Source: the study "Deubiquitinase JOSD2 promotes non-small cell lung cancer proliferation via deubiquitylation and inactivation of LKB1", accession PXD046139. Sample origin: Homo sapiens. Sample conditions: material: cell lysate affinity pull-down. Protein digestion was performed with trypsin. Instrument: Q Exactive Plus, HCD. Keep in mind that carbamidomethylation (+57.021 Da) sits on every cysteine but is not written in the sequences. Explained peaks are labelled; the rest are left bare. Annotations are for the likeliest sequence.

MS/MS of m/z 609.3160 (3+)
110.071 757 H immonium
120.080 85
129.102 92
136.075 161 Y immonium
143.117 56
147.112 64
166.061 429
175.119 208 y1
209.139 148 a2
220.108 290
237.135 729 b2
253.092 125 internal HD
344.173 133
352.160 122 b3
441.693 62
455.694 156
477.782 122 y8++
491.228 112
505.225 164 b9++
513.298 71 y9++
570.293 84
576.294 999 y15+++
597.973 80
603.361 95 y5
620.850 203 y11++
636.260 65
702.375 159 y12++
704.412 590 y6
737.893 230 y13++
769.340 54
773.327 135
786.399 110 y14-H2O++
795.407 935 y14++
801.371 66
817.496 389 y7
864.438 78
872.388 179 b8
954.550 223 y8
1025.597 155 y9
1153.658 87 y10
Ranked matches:
- VHDAYSQAHLTLMALR (confidence 99%)
Chemical formula: C80H128N24O23S
Calculated mass: 1824.9305 Da
Precursor error: -2.4 ppm
Bond coverage: 12 of 15
Source protein: pre-rRNA 2'-O-ribose RNA methyltransferase FTSJ3 (FTSJ3, Q8IY81)
Protein positions: 127-142
Specificity: one end was not made by the enzyme
Order not fixed by the main ion series: L12-L15